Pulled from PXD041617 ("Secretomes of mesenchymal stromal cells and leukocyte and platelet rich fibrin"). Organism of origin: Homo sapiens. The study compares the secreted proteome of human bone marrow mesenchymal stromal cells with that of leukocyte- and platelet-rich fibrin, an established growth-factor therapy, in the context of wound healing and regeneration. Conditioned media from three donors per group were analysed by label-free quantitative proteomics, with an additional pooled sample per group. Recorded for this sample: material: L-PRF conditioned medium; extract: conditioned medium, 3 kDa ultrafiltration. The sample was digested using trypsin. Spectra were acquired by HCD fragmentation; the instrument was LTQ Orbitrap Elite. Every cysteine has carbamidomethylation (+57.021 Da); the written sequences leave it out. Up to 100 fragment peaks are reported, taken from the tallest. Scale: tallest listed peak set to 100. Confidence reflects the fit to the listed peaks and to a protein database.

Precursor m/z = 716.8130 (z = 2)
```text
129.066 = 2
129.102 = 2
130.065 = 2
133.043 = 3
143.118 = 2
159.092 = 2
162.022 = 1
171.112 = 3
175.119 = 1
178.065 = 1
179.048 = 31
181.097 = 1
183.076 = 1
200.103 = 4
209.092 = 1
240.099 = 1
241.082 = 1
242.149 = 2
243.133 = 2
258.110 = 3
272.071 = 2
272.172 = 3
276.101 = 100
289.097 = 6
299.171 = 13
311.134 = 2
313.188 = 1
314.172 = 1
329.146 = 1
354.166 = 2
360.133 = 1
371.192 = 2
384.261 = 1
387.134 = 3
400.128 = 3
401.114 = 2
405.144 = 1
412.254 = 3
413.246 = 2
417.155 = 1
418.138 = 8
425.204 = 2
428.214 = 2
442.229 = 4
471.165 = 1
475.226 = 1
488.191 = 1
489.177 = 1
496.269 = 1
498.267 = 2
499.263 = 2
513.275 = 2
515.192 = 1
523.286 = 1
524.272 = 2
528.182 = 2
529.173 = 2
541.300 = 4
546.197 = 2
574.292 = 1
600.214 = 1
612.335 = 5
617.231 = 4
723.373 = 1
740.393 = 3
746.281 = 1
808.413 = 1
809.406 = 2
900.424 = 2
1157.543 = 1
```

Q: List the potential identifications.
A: VAQLEAQCQEPC 99%

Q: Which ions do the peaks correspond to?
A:
C(cam) immonium: 133.043
a2: 143.118
b2: 171.112
y1: 179.048
internal AQ: 200.103
internal QE-H2O: 240.099
internal QL: 242.149
internal LE: 243.133
internal QE: 258.110
y2: 276.101
internal QC: 289.097
b3: 299.171
internal EAQ-H2O: 311.134
internal AQL: 313.188
internal LEA: 314.172
internal EAQ: 329.146
internal AQC: 360.133
internal QLE: 371.192
a4: 384.261
y3-H2O: 387.134
internal CQE-H2O: 400.128
y3: 405.144
b4: 412.254
internal QCQ: 417.155
internal CQE: 418.138
internal AQLE: 442.229
internal AQCQ: 488.191
internal EAQC: 489.177
y4-H2O: 515.192
b5-H2O: 523.286
b5-NH3: 524.272
b5: 541.300
internal QCQE: 546.197
b6: 612.335
b7-NH3: 723.373
b7: 740.393
b8: 900.424

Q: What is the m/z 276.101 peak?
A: m/z 276.101 is labelled y2, which refers to the last 2 residues (PC), charge 1+.

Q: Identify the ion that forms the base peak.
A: The ion at m/z 276.101 is y2, corresponding to the last 2 residues (PC), charge 1+.

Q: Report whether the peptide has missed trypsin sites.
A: No site was missed.

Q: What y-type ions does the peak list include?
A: y1, y2 and y3.